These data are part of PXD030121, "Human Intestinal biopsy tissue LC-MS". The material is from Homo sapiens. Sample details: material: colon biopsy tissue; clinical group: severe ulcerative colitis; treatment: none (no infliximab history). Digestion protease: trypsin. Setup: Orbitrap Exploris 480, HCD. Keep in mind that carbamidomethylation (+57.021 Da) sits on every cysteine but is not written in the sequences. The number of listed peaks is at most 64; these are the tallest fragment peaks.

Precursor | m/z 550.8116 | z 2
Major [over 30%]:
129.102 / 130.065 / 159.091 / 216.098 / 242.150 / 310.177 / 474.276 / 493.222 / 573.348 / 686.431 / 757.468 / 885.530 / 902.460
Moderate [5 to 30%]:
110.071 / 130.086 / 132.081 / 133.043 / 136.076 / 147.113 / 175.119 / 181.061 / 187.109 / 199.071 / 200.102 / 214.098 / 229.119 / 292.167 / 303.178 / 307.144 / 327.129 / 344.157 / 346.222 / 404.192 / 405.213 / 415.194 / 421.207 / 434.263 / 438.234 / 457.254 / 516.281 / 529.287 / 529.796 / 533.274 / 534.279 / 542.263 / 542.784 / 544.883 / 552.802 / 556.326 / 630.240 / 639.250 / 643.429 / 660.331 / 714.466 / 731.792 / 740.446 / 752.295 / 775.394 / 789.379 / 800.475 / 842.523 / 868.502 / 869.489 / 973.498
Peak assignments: {"885.530": "y7", "216.098": "b2", "757.468": "y6", "573.348": "y4", "686.431": "y5", "474.276": "y3", "175.119": "y1", "868.502": "y7-NH3", "344.157": "b3", "457.254": "y3-NH3", "415.194": "b4", "740.446": "y6-NH3", "199.071": "b2-NH3", "346.222": "y2", "556.326": "y4-NH3", "327.129": "b3-NH3"}
Candidate sequences:
- SQQALVQK[Carbamyl]R, 90%
Modifications: carbamylation on K8 | Chemical formula: C45H81N17O15 | Cleavages seen: 7 of 8 | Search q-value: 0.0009 | Source protein: ATP synthase peripheral stalk subunit b, mitochondrial (ATP5PB, P24539) | Location: 155-163 | Protein's organism: Homo sapiens